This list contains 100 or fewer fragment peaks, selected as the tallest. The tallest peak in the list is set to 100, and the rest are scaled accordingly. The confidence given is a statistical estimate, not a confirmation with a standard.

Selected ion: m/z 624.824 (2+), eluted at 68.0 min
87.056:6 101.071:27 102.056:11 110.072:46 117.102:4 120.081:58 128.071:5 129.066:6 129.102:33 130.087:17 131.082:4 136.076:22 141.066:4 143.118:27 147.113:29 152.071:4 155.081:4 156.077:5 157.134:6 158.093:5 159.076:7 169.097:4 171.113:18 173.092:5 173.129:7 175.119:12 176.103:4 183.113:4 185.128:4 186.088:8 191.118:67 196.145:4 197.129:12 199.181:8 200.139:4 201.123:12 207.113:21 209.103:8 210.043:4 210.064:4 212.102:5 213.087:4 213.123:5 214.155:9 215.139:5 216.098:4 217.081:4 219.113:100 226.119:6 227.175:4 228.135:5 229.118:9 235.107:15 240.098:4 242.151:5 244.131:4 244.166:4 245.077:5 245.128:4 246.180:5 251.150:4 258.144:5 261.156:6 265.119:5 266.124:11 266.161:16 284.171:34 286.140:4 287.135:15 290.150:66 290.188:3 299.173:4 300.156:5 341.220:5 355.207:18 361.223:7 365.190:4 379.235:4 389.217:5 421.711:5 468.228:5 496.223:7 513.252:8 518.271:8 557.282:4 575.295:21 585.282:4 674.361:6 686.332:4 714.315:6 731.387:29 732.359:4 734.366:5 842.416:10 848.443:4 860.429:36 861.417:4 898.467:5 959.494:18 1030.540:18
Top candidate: AFAVEGVGYAHK
Estimated confidence: very strong
Mods: none | Elemental formula: C58H85N15O16 | Calculated monoisotopic mass: 1247.6299 Da | Matched intensity: 66% | Bond coverage: 8 of 11 | Residues the ladder does not order: A1-F2, E5-V7
Fragment annotation: 147.113 is y1, 284.171 is y2, 355.207 is y3, 518.271 is y4, 575.295 is y5, 860.429 is y8, 959.494 is y9, 1030.540 is y10, 219.113 is b2, 290.150 is b3, 389.217 is b4, 674.361 is b7, 129.102 is y1-H2O, 130.087 is y1-NH3, 266.161 is y2-H2O, 842.416 is y8-H2O, 421.711 is y8-H2O++, 557.282 is b6-H2O, 191.118 is a2, 361.223 is a4, 143.118 is AV-CO internal, 171.113 is AV internal, 201.123 is VE-CO internal, 207.113 is YA-CO internal, 209.103 is AH internal, 229.118 is VE internal, 235.107 is YA internal, 286.140 is VEG internal, 300.156 is AVE internal, 102.056 is imm. E, 110.072 is imm. H, 120.081 is imm. F, 136.076 is imm. Y

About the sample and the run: Species in the dataset: Caenorhabditis elegans and Homo sapiens. Protein cleavage by trypsin. The peptide ions were fragmented by HCD; the mass spectrometer was Q Exactive HF.